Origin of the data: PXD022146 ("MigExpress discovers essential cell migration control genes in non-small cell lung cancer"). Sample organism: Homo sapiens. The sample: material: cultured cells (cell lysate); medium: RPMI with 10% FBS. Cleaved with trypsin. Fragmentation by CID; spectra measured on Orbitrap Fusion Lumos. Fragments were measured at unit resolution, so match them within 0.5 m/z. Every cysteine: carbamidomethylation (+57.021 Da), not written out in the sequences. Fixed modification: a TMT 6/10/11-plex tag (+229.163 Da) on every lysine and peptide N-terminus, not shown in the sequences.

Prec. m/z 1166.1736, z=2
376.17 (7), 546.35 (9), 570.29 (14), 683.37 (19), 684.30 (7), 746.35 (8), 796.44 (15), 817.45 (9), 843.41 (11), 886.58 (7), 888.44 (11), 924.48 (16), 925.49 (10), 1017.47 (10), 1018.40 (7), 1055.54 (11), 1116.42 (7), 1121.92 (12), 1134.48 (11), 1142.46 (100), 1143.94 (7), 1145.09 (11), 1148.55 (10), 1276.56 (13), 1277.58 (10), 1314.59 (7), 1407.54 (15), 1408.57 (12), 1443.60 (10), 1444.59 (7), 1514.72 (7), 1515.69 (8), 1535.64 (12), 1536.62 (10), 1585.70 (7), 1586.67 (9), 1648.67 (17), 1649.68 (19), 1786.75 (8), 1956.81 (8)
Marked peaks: y1 (376.17), y3 (546.35), b3 (570.29), b4 (683.37), b4 13C (684.30), y5 (746.35), b5 (796.44), y6 (817.45), y7 (888.44), b6 (924.48), b6 13C (925.49), y8 (1017.47), y8 13C (1018.40), b7 (1055.54), y9 (1116.42), y10 (1276.56), y10 13C (1277.58), b9 (1314.59), y11 (1407.54), y11 13C (1408.57), b10 (1443.60), b10 13C (1444.59), b11 (1514.72), b11 13C (1515.69), y12 (1535.64), y12 13C (1536.62), b12 (1585.70), y13 (1648.67), y13 13C (1649.68)
What it could be:
1) INLILQMCVEAAAEAVK, probability 90%
Modified residues: only the fixed ones | Mass error: +9.4 ppm | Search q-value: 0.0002 | Observed mass: 2330.333 Da | Residues the ladder does not order: I1-L3, A13-E14, A15-V16